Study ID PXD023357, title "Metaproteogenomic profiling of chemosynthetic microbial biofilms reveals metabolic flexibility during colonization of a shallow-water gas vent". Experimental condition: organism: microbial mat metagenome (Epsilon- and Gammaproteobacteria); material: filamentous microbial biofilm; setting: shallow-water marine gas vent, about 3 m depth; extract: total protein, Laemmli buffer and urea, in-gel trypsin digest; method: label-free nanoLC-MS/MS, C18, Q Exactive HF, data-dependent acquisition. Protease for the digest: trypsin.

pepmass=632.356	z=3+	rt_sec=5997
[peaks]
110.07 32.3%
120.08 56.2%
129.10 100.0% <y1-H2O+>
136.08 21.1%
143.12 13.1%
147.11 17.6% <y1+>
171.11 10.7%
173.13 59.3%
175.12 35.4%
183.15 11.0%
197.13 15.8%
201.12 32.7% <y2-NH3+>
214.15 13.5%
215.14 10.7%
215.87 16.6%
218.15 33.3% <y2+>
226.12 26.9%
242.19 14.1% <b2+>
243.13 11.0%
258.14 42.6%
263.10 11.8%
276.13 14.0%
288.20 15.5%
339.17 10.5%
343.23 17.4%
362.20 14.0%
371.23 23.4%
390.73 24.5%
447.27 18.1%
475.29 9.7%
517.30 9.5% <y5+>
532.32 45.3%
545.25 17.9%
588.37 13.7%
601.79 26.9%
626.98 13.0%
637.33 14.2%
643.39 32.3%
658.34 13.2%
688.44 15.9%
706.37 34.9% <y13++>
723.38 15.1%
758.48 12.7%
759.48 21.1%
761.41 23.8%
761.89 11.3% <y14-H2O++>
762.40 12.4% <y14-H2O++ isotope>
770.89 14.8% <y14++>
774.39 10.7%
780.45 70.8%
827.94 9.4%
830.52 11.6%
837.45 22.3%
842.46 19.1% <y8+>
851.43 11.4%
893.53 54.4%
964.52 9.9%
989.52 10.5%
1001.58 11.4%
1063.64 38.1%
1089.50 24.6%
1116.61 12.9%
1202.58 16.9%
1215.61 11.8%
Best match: LKLEPTKENPLDIADAK (confidence 90%)
Formula: C84H143N21O28
Intensity explained: 21%
Bond coverage: 7 of 16
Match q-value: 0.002
Measured neutral mass: 1894.046 Da
Order taken from the database: L1-K2, P5-N9, P10-D12, I13-D15
Probable second peptide in the scan: FDGNAAVILNTK (2+), giving 263.10 b2+, 362.20 y3+, 475.29 y4+, 588.37 y5+, 758.48 y7+